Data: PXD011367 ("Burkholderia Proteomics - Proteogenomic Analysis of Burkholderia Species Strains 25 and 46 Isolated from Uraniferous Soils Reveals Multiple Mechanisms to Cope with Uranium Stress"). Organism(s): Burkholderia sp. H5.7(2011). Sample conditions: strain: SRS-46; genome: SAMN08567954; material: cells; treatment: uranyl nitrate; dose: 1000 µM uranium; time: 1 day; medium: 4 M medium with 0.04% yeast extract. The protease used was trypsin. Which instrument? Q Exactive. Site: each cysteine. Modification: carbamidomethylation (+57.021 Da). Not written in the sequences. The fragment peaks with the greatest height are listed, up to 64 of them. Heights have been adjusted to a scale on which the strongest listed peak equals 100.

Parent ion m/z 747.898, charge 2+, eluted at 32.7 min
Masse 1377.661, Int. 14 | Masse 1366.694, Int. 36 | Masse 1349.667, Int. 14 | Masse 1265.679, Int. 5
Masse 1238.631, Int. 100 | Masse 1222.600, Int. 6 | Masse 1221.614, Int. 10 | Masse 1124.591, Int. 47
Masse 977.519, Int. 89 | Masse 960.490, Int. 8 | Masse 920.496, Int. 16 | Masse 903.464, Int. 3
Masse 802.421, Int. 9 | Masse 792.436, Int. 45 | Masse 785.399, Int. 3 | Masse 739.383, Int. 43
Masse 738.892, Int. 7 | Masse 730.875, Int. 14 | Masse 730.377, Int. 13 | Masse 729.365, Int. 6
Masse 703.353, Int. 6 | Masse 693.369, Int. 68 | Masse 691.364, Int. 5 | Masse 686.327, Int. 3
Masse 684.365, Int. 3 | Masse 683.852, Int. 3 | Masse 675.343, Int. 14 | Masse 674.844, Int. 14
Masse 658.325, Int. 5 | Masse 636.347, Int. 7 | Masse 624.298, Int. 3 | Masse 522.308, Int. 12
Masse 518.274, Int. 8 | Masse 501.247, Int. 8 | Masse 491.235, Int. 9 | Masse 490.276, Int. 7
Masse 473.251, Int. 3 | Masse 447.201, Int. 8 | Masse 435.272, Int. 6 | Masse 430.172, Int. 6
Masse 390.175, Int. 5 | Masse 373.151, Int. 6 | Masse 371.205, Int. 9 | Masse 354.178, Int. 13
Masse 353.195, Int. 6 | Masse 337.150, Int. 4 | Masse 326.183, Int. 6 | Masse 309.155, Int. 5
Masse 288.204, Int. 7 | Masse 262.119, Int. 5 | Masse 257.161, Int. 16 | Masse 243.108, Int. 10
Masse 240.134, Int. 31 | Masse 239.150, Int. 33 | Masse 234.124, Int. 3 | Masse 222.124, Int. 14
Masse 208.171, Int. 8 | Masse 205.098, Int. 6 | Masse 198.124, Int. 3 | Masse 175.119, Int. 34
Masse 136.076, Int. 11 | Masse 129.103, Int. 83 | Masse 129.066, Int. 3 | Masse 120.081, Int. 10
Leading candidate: KQNFGQVGNSFIR (prob. 0.99)
Formula: C66H103N21O19
Theoretical neutral mass: 1493.7739 Da
Backbone bonds with an ion: 12 of 12
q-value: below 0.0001
Measured neutral mass: 1493.781 Da
Residues whose order the peaks leave open: none
Ions assigned:
120.081  imm(F)
175.119  y1
205.098  int(FG)
234.124  int(NF-CO)
239.150  b2-H2O
240.134  b2-NH3
243.108  int(QN)
257.161  b2
262.119  int(NF)
288.204  y2
353.195  b3-H2O
354.178  b3-NH3
371.205  b3
390.175  int(QNF)
435.272  y3
447.201  int(QNFG)
490.276  a4
501.247  b4-NH3
518.274  b4
522.308  y4
636.347  y5
674.844  y12-H2O^2
675.343  y12-H2O^2 M+1
683.852  y12^2
686.327  b6-NH3
693.369  y6
703.353  b6
738.892  parent-H2O^2
739.383  parent-NH3^2
785.399  b7-NH3
792.436  y7
802.421  b7
903.464  y8-NH3
920.496  y8
960.490  y9-NH3
977.519  y9
1124.591  y10
1221.614  y11-NH3
1238.631  y11
1349.667  y12-NH3
1366.694  y12